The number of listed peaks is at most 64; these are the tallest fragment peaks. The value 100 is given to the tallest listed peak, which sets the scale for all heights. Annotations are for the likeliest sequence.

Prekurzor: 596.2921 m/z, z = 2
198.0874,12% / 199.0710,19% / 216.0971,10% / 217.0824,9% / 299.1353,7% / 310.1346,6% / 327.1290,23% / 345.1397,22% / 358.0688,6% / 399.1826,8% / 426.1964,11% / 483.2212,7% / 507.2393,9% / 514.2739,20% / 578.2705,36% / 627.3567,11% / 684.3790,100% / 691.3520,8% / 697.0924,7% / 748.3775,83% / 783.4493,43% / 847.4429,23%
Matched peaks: 578.27 -> y5+ | 691.35 -> y6+ +L | 748.38 -> y7+ +G | 847.44 -> y8+ +V | 216.10 -> b3+ +AGS | 345.14 -> b4+ +E | 514.27 -> y5-CH4SO+ | 627.36 -> y6-CH4SO+ | 684.38 -> y7-CH4SO+ | 783.45 -> y8-CH4SO+ | 198.09 -> b3-H2O+ | 327.13 -> b4-H2O+ | 426.20 -> b5-H2O+ | 483.22 -> b6-H2O+ | 199.07 -> int(SE-H2O) | 217.08 -> int(SE)
Top hit: AGSEVGLANAM(+15.99)R (confidence 99%)
PTMs: oxidation on M11
Chemical formula: C47H82N16O18S
Share of listed intensity explained: 91%
Bond coverage: 5 of 11
Observed mass: 1190.570 Da
Residues whose order the peaks leave open: A1-S3, A8-R12

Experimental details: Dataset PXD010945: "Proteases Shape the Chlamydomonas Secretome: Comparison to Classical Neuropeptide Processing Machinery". The biological material was derived from Chlamydomonas reinhardtii. Conditions of this sample: material: soluble secretome of mating gametes; extract: SDS-PAGE gel slice, tryptic digest. The proteins were cleaved with trypsin. Measured on Orbitrap Fusion.